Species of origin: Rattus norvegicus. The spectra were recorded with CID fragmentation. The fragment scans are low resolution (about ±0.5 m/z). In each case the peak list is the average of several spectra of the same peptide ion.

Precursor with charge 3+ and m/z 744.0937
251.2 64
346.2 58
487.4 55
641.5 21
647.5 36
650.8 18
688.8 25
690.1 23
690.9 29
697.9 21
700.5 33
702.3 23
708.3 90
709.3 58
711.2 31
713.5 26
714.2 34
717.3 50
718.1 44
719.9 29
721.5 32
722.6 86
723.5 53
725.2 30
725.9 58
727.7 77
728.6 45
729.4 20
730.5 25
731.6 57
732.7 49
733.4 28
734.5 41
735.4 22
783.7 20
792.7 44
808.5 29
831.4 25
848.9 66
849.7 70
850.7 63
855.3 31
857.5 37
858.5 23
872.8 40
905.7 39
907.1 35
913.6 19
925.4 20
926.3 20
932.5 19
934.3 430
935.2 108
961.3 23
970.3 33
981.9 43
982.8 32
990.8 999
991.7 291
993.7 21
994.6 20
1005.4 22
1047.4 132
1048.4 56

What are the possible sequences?
HLLGLLERPGLSLTQDVVNR 99%

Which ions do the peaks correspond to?
251.2 b2, 346.2 b3-H2O, 487.4 y4, 647.5 b6, 700.5 b13^2+, 730.5 y6, 831.4 y7, 905.7 y16^2+, 932.5 b8, 934.3 y17^2+, 990.8 y18^2+, 1047.4 y19^2+

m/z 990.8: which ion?
What appears at m/z 990.8 is y18^2+, namely the last 18 residues (LGLLERPGLSLTQDVVNR), charge 2+.

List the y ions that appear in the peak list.
y4, y6, y7, y16, y17, y18 and y19.